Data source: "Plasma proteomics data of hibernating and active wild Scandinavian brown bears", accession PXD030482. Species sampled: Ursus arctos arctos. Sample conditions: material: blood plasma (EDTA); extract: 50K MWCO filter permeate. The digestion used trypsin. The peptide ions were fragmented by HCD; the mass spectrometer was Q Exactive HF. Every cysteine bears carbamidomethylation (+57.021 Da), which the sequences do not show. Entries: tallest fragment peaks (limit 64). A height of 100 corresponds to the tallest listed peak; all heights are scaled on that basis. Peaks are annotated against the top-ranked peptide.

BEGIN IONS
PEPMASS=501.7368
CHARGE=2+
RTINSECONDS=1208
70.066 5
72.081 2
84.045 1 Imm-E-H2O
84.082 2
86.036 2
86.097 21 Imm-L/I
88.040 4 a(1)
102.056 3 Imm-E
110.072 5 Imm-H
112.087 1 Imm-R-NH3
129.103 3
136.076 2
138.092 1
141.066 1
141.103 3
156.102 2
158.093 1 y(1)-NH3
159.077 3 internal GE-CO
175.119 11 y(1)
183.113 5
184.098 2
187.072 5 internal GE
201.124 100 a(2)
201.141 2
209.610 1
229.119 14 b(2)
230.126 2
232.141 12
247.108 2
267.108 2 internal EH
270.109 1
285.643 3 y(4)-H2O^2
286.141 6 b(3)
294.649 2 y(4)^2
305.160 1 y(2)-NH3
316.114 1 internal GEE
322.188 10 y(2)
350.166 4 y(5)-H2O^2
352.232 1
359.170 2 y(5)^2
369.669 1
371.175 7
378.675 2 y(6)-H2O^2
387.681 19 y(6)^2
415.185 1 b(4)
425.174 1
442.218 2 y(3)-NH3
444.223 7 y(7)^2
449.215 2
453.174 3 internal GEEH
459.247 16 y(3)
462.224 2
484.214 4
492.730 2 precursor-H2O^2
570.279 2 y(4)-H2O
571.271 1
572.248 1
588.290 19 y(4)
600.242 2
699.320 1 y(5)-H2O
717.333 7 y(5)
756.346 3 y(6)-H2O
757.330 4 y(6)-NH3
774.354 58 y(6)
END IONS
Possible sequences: {"DLGEEHFR": "99%"}
Modifications: none
Formula: C43H63N13O15
Monoisotopic mass: 1001.4567 Da
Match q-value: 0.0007
Precursor neutral mass: 1001.459 Da
Cleavage: one end was not made by the enzyme
Order not shown by the fragments: none